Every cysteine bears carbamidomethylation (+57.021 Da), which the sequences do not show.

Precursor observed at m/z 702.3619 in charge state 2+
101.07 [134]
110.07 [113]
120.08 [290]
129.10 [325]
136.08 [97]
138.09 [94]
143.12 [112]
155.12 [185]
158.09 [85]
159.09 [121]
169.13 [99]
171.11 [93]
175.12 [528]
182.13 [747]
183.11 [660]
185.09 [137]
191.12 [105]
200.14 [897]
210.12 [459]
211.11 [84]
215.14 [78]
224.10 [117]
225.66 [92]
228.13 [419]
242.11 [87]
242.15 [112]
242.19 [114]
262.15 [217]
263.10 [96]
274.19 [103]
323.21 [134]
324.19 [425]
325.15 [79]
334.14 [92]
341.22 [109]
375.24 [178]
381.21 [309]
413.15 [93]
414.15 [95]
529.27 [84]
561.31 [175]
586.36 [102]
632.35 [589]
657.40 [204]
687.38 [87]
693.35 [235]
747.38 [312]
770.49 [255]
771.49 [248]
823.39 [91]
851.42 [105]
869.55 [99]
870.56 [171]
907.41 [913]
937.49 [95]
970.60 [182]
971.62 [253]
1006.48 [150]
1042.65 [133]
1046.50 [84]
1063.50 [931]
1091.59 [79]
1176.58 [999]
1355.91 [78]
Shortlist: {"QVLGVCDAWLSR": 0.99}
Formula: C61H98N18O18S | Calculated mass: 1402.7027 Da | Mass error: +4.6 ppm | Matched intensity: 58% | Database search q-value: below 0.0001 | Neutral mass: 1402.709 Da
Labelled peaks: 101.07: a1, 143.12: internal LG-CO, 158.09: y1-NH3, 159.09: immonium W, 171.11: internal LG, 175.12: y1, 200.14: a2, 210.12: b2-H2O, 211.11: b2-NH3, 228.13: b2, 262.15: y2, 323.21: b3-H2O, 324.19: b3-NH3, 341.22: b3, 375.24: y3, 381.21: b4-NH3, 561.31: y4, 632.35: y5, 693.35: p-H2O 2+, 747.38: y6, 907.41: y7, 1006.48: y8, 1063.50: y9, 1176.58: y10

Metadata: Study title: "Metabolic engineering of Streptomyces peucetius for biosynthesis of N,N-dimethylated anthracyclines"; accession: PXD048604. In terms of species, the sample is from Streptomyces peucetius subsp. caesius. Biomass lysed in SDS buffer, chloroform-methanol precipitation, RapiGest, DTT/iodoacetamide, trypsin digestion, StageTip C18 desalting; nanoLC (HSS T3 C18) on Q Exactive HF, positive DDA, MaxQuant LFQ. Protease used: trypsin. Instrument: Q Exactive HF; fragmentation: HCD.